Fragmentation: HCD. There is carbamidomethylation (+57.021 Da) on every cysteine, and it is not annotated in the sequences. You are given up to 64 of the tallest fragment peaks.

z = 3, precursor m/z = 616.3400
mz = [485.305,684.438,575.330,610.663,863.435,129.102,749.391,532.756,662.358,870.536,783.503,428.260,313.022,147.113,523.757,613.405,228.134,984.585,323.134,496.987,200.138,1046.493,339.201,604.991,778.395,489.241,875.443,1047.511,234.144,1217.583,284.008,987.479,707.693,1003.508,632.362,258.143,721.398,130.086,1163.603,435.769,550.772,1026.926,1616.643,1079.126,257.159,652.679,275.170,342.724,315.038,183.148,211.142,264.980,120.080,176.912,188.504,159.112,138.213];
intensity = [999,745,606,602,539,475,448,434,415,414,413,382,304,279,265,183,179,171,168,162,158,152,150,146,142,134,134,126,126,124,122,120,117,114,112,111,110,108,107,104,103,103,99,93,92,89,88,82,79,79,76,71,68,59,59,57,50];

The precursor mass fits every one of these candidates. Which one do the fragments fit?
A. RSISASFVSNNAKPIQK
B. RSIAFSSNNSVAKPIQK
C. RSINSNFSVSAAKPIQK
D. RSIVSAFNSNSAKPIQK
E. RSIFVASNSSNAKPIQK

Option B.

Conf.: 0.99
Identified fragments:
* 485.305 = y4
* 684.438 = y6
* 575.330 = b5
* 610.663 = prec-NH3+++
* 863.435 = b8
* 129.102 = y1-H2O
* 749.391 = b7
* 532.756 = b10++
* 662.358 = b6
* 870.536 = y8
* 783.503 = y7
* 428.260 = b4
* 147.113 = y1
* 523.757 = b10-H2O++
* 613.405 = y5
* 984.585 = y9
* 200.138 = internal AK
* 1046.493 = b10-H2O
* 339.201 = internal PIQ
* 489.241 = b9++
* 1217.583 = b12-NH3
* 258.143 = y2-NH3
* 721.398 = a7
* 130.086 = y1-NH3
* 435.769 = y8++
* 257.159 = y2-H2O
* 275.170 = y2
* 342.724 = y6++
* 183.148 = internal PI-CO
* 211.142 = internal PI
* 120.080 = imm. F